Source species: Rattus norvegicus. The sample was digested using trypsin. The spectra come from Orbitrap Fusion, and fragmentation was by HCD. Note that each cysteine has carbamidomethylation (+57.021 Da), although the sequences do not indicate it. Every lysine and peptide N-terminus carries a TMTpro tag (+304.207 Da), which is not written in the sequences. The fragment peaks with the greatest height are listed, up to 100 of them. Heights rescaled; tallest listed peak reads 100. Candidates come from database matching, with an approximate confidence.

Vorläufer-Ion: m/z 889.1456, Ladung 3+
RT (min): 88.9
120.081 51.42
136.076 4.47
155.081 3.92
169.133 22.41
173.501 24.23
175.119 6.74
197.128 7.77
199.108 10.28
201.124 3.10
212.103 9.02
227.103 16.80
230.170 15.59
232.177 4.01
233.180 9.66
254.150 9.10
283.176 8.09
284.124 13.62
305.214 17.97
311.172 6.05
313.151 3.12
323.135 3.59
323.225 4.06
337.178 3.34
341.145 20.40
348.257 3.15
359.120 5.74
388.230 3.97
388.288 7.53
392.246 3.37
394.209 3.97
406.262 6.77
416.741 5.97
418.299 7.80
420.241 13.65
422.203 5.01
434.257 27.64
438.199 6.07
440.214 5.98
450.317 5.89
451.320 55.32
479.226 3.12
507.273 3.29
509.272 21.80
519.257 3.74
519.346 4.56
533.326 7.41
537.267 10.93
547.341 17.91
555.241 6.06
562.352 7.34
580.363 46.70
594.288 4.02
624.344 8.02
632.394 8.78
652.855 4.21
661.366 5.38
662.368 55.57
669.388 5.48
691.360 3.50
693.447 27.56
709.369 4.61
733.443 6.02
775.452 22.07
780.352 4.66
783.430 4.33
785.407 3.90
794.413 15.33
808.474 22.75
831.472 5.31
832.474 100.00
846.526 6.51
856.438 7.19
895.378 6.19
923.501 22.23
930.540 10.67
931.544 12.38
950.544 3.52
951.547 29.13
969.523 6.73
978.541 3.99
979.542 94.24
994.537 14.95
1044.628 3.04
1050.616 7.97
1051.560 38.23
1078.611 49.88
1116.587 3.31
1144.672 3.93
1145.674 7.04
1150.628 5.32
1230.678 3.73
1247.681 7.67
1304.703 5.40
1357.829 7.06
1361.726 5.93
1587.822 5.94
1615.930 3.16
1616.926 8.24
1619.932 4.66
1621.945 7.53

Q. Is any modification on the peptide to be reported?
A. No, none.

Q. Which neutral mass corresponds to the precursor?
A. Neutral mass = 3 × (m/z − 1.00728) = 2664.415 Da.

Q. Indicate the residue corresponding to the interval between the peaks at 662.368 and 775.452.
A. Gap: 113.084 | Match: leucine or isoleucine (L/I) | Residue mass: 113.084

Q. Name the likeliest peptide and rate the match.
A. EIDLGFVPEGGPVGADDIEK - 99%

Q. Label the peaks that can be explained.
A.
- 120.081: imm. F
- 155.081: int GP
- 169.133: int VP-CO
- 197.128: int VP
- 199.108: int PE-CO
- 212.103: int GGP
- 227.103: int PE
- 254.150: int GPV
- 284.124: int PEG
- 305.214: tag ion
- 311.172: int GGPV
- 341.145: int PEGG
- 359.120: int GADD
- 406.262: a(1)
- 434.257: b(1)
- 438.199: int PEGGP
- 440.214: int PVGAD
- 451.320: y(1)
- 519.346: a(2)
- 537.267: int PEGGPV
- 547.341: b(2)
- 555.241: int PVGADD
- 562.352: y(2)-H2O
- 580.363: y(2)
- 624.344: y(9)++
- 652.855: y(10)++
- 662.368: b(3)
- 693.447: y(3)
- 775.452: b(4)
- 785.407: y(13)-H2O++
- 794.413: y(13)++
- 808.474: y(4)
- 832.474: b(5)
- 923.501: y(5)
- 951.547: a(6)
- 979.542: b(6)
- 994.537: y(6)
- 1050.616: a(7)
- 1051.560: y(7)
- 1078.611: b(7)
- 1116.587: y(19)++
- 1150.628: y(8)
- 1247.681: y(9)
- 1304.703: b(9)
- 1361.726: b(10)
- 1587.822: y(13)

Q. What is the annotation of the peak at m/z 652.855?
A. m/z 652.855: y(10)++, the last 10 residues (GPVGADDIEK), charge 2+.